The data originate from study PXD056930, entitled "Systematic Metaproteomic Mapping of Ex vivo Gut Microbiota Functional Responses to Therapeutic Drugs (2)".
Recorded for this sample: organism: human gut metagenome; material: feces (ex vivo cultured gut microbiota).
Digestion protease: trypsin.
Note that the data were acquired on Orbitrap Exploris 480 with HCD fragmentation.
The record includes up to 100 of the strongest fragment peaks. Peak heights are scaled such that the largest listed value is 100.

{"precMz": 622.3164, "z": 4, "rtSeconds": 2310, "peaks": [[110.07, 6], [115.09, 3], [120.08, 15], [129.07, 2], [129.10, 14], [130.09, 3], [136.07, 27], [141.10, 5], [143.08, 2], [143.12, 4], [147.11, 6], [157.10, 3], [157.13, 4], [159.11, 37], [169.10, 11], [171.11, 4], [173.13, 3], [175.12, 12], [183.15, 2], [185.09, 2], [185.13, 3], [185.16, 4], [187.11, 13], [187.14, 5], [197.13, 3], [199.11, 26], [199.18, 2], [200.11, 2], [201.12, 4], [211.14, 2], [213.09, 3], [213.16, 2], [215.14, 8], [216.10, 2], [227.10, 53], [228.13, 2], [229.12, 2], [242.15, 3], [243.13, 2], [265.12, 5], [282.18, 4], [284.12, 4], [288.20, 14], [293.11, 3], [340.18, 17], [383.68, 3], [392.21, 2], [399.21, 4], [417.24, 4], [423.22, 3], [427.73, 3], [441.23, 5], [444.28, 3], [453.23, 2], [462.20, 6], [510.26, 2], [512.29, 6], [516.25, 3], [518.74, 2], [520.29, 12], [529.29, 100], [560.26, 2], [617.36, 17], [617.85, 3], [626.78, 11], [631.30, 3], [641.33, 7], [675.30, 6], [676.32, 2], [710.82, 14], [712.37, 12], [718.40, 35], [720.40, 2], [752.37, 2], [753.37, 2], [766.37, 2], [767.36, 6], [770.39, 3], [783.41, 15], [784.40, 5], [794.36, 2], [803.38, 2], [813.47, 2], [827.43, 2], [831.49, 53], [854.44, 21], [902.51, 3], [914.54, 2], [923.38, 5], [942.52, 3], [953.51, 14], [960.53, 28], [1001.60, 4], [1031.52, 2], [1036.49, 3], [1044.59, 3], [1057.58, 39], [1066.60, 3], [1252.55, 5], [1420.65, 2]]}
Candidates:
1. YEAHHGVEITDPAIVAAAELSHR 0.99
PTMs: none
Precursor error: +0.6 ppm
Intensity explained: 26%
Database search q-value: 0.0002
Order not fixed by the main ion series: Y1-E2, A3-V7, T10-D11, S21-H22
Annotated peaks: [(136.07, "imm. Y"), (854.44, "y8"), (783.41, "y7"), (710.82, "b13++"), (953.51, "y9"), (712.37, "y6"), (175.12, "y1"), (626.78, "b11++"), (641.33, "y5"), (767.36, "b14++"), (675.30, "b12++"), (512.29, "y4"), (110.07, "imm. H"), (462.20, "b8++"), (923.38, "b8"), (265.12, "a2"), (1252.55, "b11"), (399.21, "y3"), (282.18, "int(PAI)"), (284.12, "int(DPA)"), (617.85, "y12++"), (1066.60, "y10"), (293.11, "b2"), (242.15, "int(VAA)"), (427.73, "y8++"), (1036.49, "b9"), (794.36, "b7"), (518.74, "b9++"), (560.26, "b10-H2O++"), (200.11, "y3++"), (1420.65, "b13"), (392.21, "y7++")]
Probably co-isolated: SVPELTSLEIR (2+, m/z 622.35): b2 187.11, y2 288.20, y3 417.24, y5 617.36, y6 718.40, y7 831.49, y8 960.53, y9 1057.58